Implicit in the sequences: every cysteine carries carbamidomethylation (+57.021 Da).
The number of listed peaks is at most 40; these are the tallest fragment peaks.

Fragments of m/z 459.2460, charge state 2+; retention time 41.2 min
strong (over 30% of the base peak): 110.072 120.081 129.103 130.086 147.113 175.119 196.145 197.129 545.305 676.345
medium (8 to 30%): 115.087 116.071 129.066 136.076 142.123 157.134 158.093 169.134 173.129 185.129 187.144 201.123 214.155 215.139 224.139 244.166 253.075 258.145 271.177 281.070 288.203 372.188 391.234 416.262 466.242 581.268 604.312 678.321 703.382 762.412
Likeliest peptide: QIMEQLR
Confidence: high, 90%
Modified residues: none
Theoretical neutral mass: 916.4800 Da
Precursor error: -2.8 ppm
Explained intensity: 30%
Bonds covered: 5 of 6
Protein's organism: Mus musculus
Measured neutral mass: 916.477 Da
Residues the ladder does not order: Q1-I2
Fragment annotation: y_1-17 (158.09) | y_1 (175.12) | a_2 (214.16) | b_2-18 (224.14) | y_2-17 (271.18) | y_2 (288.20) | y_3 (416.26) | y_4 (545.31) | y_5 (676.35)

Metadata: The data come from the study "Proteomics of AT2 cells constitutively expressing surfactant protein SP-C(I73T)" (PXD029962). The sample was sourced from Mus musculus. Experimental condition: strain: C57BL/6J; material: isolated lung alveolar type 2 cells; genotype: wild type (WT/CreERT). Proteins were subjected to digestion with trypsin. Instrument = Q Exactive HF; fragmentation = HCD.